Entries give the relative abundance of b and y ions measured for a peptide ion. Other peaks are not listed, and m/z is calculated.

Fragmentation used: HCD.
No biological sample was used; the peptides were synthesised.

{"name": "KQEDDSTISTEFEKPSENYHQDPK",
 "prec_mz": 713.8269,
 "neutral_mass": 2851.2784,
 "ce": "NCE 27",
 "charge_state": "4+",
 "productMz": [147.113, 244.166, 257.161, 386.203, 402.672, 451.212, 459.214, 487.251, 501.230, 502.730, 540.255, 607.775, 608.283, 616.257, 616.951, 617.775, 624.310, 645.962, 671.823, 683.657, 689.311, 703.289, 736.344, 789.352, 804.337, 809.878, 832.038, 866.049, 870.381, 874.400, 901.416, 902.732, 917.421, 924.924, 968.440, 976.442, 1004.453, 1024.982, 1033.464, 1114.995, 1183.525, 1214.544, 1234.048, 1234.543, 1381.612, 1510.654],
 "i": [3, 74, 1, 1, 1, 1, 1, 1, 1, 2, 1, 2, 2, 1, 2, 1, 1, 2, 1, 1, 1, 2, 2, 2, 11, 6, 2, 1, 100, 3, 1, 1, 6, 5, 12, 1, 1, 2, 1, 1, 1, 3, 1, 2, 1, 2],
 "ann": ["y1", "y2", "b2", "b3", "b7++", "y7++", "b8++", "y4", "b4", "b9++", "y13+++", "y10++", "b16+++", "b5", "y15+++", "b11++", "y5", "y16+++", "y11++", "y17+++", "b18+++", "b6", "y12++", "b20+++", "b7", "y13++", "b21+++", "y22+++", "b22+++", "y14++", "y7", "b23+++", "b8", "y15++", "y16++", "b17++", "b9", "y17++", "b18++", "b19++", "b20++", "y10", "y21++", "b11", "b12", "b13"]}

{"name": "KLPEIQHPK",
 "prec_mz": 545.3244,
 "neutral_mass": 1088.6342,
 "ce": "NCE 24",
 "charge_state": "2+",
 "productMz": [147.113, 242.186, 244.166, 381.224, 424.735, 481.277, 509.283, 622.367, 709.424, 751.410, 846.483, 848.462, 961.547],
 "i": [1, 29, 10, 2, 62, 19, 1, 3, 1, 1, 11, 100, 9],
 "ann": ["y1", "b2", "y2", "y3", "y7++", "y8++", "y4", "y5", "b6", "y6", "b7", "y7", "y8"]}

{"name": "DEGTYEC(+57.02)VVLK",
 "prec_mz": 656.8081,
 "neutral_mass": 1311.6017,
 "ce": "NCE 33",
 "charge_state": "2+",
 "productMz": [147.113, 245.077, 260.197, 302.098, 359.265, 403.146, 455.739, 458.334, 599.295, 618.364, 747.407, 910.470, 1011.518, 1068.539],
 "i": [79, 100, 54, 38, 32, 15, 9, 13, 7, 32, 47, 66, 16, 46],
 "ann": ["y1", "b2", "y2", "b3", "y3", "b4", "y7++", "y4", "y10++", "y5", "y6", "y7", "y8", "y9"]}